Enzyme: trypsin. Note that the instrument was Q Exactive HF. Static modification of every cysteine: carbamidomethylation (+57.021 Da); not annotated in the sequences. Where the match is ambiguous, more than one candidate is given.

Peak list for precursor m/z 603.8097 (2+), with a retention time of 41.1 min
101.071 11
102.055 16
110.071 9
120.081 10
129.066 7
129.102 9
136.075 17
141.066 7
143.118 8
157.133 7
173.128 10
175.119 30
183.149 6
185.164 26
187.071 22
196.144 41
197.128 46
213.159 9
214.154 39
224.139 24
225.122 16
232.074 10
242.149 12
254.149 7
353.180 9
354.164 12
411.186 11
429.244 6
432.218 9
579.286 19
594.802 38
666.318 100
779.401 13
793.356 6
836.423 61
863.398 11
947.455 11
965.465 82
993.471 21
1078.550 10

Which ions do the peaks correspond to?
175.12 -> y1, 432.22 -> y3, 579.29 -> y4, 666.32 -> y5, 779.40 -> y6, 836.42 -> y7, 965.47 -> y8, 1078.55 -> y9, 242.15 -> b2, 947.46 -> y8-18, 224.14 -> b2-18, 225.12 -> b2-17, 353.18 -> b3-18, 354.16 -> b3-17, 411.19 -> b4-17, 101.07 -> a1, 214.15 -> a2, 594.80 -> precursor-18^2+, 187.07 -> int EG, 102.06 -> immonium E, 120.08 -> immonium F

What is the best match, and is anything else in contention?
QLEGISFQER
How sure: confident, 99%
Other candidates: n/a

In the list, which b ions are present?
b2.

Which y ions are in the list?
y1, y3, y4, y5, y6, y7, y8 and y9.

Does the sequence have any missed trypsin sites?
None.